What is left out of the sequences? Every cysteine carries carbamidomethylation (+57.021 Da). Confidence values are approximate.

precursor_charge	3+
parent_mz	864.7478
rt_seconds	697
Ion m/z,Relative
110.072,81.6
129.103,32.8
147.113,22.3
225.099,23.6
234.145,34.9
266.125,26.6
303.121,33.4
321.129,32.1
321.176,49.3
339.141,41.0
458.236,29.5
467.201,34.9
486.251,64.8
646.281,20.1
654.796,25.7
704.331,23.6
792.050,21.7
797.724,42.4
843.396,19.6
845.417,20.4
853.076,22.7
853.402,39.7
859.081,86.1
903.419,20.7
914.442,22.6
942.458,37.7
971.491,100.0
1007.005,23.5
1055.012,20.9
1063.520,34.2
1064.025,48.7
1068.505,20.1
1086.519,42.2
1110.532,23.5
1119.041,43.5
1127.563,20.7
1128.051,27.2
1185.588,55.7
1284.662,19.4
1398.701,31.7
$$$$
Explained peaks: y1 at 147.113, y2 at 234.145, y3 at 321.176, y4 at 458.236, y8 at 971.491, y8++ at 486.251, y9 at 1086.519, y10 at 1185.588, y11 at 1284.662, y12 at 1398.701, y14++ at 845.417, y16++ at 942.458, y18++ at 1063.520, y19++ at 1127.563, y20+++ at 797.724, b3 at 339.141, b4 at 467.201, b8 at 903.419, b11++ at 654.796, b12++ at 704.331, y1-H2O at 129.103, y9-H2O at 1068.505, y18-NH3++ at 1055.012, y19-NH3++ at 1119.041, b3-H2O at 321.129, b4-H2O++ at 225.099, b11-NH3++ at 646.281, parent-NH3+++ at 859.081, HQ internal at 266.125, imm(H) at 110.072, y18++ iso1 at 1064.025
Proposed sequence: NSHQNKGHYQNVVDVREEHSSK (secure)
Modified residues: none | Theoretical neutral mass: 2591.2225 Da | Bond coverage: 14 of 21 | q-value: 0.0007 | Stretches of unproven order: N1-S2, N5-K6, G7-H8, Y9-Q10, V15-E18

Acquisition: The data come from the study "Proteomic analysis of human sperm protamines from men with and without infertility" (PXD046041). The sample is from Homo sapiens. Sample details: material: sperm; extract: acid-extracted protamines, gel bands of protamine 1 and 2. Digest: trypsin. Measurements were performed with Orbitrap Fusion Lumos as the instrument.